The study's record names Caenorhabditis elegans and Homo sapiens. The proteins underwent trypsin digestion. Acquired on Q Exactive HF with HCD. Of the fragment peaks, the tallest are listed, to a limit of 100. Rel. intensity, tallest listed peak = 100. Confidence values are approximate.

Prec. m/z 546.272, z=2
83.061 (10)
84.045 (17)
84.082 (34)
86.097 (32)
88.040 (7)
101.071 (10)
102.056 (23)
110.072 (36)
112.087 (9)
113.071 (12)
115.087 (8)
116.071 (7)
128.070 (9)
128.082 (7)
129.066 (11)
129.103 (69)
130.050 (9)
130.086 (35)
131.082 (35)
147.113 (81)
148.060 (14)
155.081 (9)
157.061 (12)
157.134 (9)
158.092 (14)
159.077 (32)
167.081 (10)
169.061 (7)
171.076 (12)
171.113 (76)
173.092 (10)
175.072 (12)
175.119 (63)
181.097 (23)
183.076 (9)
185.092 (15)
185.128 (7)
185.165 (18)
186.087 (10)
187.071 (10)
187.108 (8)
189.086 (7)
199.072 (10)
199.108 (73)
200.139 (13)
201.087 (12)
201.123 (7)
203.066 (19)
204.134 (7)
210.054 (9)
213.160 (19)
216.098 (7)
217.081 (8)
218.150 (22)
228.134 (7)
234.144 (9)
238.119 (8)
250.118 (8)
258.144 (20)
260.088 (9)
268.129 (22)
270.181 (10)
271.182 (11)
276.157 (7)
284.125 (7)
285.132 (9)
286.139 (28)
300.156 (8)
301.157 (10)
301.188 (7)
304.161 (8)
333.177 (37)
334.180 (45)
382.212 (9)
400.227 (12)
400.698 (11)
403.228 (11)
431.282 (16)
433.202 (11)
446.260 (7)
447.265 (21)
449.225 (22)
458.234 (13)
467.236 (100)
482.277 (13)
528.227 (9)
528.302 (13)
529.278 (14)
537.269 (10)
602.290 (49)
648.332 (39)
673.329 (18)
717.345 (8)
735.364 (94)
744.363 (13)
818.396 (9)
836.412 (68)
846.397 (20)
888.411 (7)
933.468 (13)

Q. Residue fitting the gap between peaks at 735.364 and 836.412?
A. The residue mass of threonine (T) is 101.048, which matches the gap of 101.048.

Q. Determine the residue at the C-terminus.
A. Lysine, K.

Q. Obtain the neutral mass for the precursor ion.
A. 1090.529 Da, i.e. (m/z − 1.00728) × 2.

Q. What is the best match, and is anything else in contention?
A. ASPTSTGSGGAAK, probability 99%

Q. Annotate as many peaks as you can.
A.
ion	m/z
imm K-NH3	84.082
y1-H2O	129.103
y1-NH3	130.086
a2	131.082
y1	147.113
b2	159.077
GGA internal	186.087
y2-H2O	200.139
y2-NH3	201.123
y2	218.150
a3	228.134
b3-H2O	238.119
SPT-H2O internal	268.129
SPT internal	286.139
y5	403.228
y11-H2O²⁺	458.234
y11²⁺	467.236
y7-H2O	529.278
prec-H2O²⁺	537.269
y8	648.332
y9	735.364
y10-H2O	818.396
y10	836.412
y11	933.468

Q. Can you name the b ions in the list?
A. b2.

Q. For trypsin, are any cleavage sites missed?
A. None were missed.

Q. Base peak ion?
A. m/z: 467.236 | Ion: y11²⁺ | Description: the last 11 residues (PTSTGSGGAAK), charge 2+